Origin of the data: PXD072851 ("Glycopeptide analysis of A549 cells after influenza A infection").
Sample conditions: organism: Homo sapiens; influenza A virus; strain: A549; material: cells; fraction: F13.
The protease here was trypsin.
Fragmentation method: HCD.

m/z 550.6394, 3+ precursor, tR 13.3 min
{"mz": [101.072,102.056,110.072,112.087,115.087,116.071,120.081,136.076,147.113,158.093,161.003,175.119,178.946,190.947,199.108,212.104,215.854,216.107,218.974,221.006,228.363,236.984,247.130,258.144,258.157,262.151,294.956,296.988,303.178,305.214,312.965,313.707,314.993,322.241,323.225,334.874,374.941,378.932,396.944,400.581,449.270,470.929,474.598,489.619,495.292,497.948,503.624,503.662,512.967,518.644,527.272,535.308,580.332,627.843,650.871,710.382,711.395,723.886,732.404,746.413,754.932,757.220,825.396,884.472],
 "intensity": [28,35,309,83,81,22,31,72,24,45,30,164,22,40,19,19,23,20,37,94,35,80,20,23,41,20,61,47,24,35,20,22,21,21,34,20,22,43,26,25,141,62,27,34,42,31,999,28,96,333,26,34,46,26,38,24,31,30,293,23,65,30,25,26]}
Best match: no reliable match